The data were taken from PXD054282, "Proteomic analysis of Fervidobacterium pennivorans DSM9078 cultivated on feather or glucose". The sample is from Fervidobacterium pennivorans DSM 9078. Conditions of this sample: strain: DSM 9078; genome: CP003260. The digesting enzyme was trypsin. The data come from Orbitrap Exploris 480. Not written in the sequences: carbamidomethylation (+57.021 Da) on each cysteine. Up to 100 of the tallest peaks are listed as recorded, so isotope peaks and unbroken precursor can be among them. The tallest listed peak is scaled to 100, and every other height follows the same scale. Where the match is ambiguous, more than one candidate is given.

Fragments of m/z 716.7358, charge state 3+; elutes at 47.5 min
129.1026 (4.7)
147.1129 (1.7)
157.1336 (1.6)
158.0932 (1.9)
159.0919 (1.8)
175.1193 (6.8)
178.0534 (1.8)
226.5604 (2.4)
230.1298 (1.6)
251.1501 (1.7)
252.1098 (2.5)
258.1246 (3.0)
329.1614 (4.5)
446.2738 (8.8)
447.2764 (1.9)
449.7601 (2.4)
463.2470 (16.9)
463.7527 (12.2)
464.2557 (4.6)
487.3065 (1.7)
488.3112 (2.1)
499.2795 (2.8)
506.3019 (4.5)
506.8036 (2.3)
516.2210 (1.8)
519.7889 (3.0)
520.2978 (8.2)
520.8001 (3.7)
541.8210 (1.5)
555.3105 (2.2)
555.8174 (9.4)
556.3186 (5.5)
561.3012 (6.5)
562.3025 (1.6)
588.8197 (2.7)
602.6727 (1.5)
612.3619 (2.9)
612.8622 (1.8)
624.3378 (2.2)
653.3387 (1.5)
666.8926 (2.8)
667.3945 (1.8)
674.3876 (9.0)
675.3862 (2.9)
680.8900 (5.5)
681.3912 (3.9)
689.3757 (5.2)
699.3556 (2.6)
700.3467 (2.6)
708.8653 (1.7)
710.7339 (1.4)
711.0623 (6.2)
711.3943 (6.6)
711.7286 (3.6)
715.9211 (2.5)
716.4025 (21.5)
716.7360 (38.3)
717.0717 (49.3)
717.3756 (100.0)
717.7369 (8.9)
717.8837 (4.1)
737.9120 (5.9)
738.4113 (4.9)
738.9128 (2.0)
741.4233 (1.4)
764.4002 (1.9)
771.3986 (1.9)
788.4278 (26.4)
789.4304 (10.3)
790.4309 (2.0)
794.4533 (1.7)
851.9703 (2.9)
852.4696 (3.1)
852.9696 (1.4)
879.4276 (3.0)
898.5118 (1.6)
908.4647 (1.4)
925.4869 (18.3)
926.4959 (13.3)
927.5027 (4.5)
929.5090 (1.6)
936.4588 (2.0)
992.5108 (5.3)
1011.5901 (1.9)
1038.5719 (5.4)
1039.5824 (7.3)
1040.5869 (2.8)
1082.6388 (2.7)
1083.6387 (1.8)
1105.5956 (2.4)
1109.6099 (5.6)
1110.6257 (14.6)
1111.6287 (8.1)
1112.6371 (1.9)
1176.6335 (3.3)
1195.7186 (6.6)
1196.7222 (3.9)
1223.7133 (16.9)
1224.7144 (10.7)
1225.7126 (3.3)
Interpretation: VKDRIENALALHNIDATVR, almost certain, 98%
Modified residues: none
Calculated monoisotopic mass: 2147.1811 Da
Error: +2.1 ppm
Explained intensity: 66%
Bonds covered: 10 of 18
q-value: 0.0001
From protein: Diguanylate cyclase (GGDEF) domain-containing protein (Ferpe_0074, H9U9P3)
Species: Fervidobacterium pennivorans
Measured neutral mass: 2147.186 Da
Order taken from the database: V1-D3, R4-E6, N7-L9, A16-V18
Ions assigned: 717.0717 -> precursor+++ 13C, 716.7360 -> precursor+++, 788.4278 -> y7, 925.4869 -> y8, 1223.7133 -> b11, 463.2470 -> y8++, 1110.6257 -> b10, 926.4959 -> y8 13C, 463.7527 -> y8++ 13C, 1224.7144 -> b11 13C, 789.4304 -> y7 13C, 555.8174 -> b10++, 674.3876 -> y6, 446.2738 -> y4, 520.2978 -> b9++, 1111.6287 -> b10 13C, 1039.5824 -> b9, 175.1193 -> y1, 1195.7186 -> a11, 711.3943 -> precursor-NH3+++ 13C, 561.3012 -> y5, 711.0623 -> precursor-NH3+++, 737.9120 -> b13++, 1109.6099 -> y10, 556.3186 -> b10++ 13C, 680.8900 -> b12++, 1038.5719 -> y9, 738.4113 -> b13++ 13C, 464.2557 -> y8++ 13C2, 927.5027 -> y8 13C2, 681.3912 -> b12++ 13C, 1196.7222 -> a11 13C, 520.8001 -> b9++ 13C, 711.7286 -> precursor-NH3+++ 13C2, 1225.7126 -> b11 13C2, 852.4696 -> b15++ 13C, 519.7889 -> y9++, 675.3862 -> y6 13C, 851.9703 -> b15++, 612.3619 -> b11++, 1040.5869 -> b9 13C, 1082.6388 -> a10, 252.1098 -> internal HN, 555.3105 -> y10++, 738.9128 -> b13++ 13C2, 790.4309 -> y7 13C2, 1112.6371 -> b10 13C2, 447.2764 -> y4 13C, 158.0932 -> y1-NH3, 1011.5901 -> a9, 771.3986 -> y7-NH3, 1083.6387 -> a10 13C, 612.8622 -> b11++ 13C, 794.4533 -> b14++, 251.1501 -> internal LH, 562.3025 -> y5 13C, 602.6727 -> y16+++, 741.4233 -> b6, 710.7339 -> precursor-H2O+++, 908.4647 -> y8-NH3, 852.9696 -> b15++ 13C2